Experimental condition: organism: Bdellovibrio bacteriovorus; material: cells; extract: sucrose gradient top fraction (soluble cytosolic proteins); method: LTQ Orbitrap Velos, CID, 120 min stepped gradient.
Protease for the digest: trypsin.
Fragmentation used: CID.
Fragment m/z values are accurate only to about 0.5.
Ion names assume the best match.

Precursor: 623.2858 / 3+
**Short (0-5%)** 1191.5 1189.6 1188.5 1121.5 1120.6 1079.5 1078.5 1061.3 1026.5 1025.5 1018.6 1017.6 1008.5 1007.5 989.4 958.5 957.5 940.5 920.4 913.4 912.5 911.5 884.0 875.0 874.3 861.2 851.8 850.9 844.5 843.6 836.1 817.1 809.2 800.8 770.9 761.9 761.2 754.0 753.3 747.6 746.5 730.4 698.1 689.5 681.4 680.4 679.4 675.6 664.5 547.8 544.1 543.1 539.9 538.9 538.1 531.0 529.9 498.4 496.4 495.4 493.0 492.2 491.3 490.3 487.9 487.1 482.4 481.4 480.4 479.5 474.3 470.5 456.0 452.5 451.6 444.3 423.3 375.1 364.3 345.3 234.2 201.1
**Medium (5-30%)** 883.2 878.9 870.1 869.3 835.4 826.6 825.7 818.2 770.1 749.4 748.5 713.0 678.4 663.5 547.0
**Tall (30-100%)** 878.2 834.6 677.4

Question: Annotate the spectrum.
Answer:
mz,ion
491.3,y4
677.4,y6 +GE
748.5,y7 +A
911.5,y8 +Y
663.5,y11++ +HYN
713.0,y12++ +V
770.1,y13++ +N
834.6,y14++ +E
878.2,y15++ +S
201.1,b2 +LS
543.1,b5 +ENV
957.5,b8 +HYN
479.5,b8++
818.2,b14++
1007.5,y9-H2O
825.7,y14-H2O++ or y14-NH3++
869.3,y15-H2O++ or y15-NH3++
678.4,y6 M+1
749.4,y7 M+1
912.5,y8 M+1
958.5,b8 M+1
1008.5,y9-H2O M+1

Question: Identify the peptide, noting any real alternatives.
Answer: LSENVHYNYAGEQESK 0.99

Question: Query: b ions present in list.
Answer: b2, b5, b8 and b14.

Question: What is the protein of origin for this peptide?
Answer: Uncharacterized protein (Bd3030, Q6MIW5, Bdellovibrio bacteriovorus), residues 112 to 127.